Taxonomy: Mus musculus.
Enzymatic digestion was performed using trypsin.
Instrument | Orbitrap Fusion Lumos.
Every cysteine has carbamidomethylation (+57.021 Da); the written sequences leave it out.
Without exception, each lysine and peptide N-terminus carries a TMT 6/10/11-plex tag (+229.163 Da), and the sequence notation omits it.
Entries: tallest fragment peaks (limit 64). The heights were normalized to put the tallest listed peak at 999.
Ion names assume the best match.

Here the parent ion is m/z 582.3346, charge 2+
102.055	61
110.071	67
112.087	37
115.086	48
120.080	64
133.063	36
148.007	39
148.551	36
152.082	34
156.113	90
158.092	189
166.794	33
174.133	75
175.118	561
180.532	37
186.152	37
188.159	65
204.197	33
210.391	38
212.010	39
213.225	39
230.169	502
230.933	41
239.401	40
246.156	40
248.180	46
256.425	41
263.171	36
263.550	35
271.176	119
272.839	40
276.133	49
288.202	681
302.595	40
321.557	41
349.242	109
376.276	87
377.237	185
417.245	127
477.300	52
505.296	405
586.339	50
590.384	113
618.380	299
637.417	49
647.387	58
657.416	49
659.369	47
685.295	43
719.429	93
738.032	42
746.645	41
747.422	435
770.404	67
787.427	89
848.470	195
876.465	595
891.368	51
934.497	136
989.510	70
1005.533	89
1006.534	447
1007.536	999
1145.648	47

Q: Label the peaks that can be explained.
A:
102.055 → E immonium
112.087 → R-17 immonium
120.080 → F immonium
158.092 → y1-17
175.118 → y1
230.169 → intact tag
271.176 → y2-17
288.202 → y2
349.242 → a1
377.237 → b1
417.245 → y3
477.300 → a2
505.296 → b2
590.384 → a3
618.380 → b3
659.369 → y5
719.429 → a4
747.422 → b4
770.404 → y6-17
787.427 → y6
848.470 → a5
876.465 → b5

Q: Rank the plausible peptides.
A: FQLEELR (prob. 99%)

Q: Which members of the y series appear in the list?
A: y1, y2, y3, y5 and y6.

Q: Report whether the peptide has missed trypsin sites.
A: None.